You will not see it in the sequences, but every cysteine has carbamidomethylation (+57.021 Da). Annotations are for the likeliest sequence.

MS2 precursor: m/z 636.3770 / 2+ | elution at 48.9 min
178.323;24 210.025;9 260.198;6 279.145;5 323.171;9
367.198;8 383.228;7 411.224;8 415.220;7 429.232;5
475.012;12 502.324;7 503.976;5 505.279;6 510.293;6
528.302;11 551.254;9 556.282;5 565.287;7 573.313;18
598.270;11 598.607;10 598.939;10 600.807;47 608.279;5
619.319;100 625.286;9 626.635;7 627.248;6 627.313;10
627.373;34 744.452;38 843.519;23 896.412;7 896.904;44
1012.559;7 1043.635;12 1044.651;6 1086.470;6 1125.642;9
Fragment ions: 260.198 is y2, 502.324 is y4, 744.452 is y6, 843.519 is y7, 1043.635 is y9, 429.232 is b4, 528.302 is b5, 1012.559 is b9, 1125.642 is b10, 411.224 is b4-H2O, 510.293 is b5-H2O, 627.373 is p-H2O++, 415.220 is internal DSLV
Candidate: IDSLVLEELLK
Probability correct: 0.75
Other possibilities: IDSIVLEELLK (prob. 0.20)
These differ only by I and L, which have the same mass.
Observed mass: 1270.739 Da

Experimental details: The sample was obtained from Staphylococcus aureus. Sample conditions: strain: USA300 JE2; material: cells; medium: tryptic soy agar with 100 mM MgCl2; time: 24 h growth; extract: streptavidin enrichment of probe-labelled proteins. Digestion: trypsin. Acquired on LTQ Orbitrap with CID.